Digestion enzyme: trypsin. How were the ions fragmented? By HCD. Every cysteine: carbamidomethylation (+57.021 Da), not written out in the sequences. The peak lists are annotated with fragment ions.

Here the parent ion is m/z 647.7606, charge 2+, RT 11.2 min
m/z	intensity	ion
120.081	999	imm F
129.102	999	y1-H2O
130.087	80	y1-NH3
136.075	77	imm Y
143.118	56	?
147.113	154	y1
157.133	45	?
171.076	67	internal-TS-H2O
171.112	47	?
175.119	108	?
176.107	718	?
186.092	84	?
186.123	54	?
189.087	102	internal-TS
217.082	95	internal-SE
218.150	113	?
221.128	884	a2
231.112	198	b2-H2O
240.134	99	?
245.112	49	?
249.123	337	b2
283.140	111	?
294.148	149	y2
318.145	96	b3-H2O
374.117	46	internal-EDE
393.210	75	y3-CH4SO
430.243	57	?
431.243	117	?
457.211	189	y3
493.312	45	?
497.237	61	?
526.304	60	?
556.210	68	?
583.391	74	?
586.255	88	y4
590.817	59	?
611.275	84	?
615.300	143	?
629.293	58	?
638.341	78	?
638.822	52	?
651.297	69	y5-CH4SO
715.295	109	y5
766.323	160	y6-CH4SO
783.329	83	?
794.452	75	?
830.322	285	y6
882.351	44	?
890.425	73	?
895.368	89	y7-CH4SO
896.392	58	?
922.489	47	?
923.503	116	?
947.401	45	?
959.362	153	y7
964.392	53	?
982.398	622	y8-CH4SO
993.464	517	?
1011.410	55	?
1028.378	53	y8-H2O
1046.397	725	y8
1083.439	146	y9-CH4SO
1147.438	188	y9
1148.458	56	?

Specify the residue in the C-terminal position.
That is lysine (K).

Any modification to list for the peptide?
Yes, record oxidation on M9.

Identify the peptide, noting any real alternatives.
FTSEDEEYM(ox)K, 99%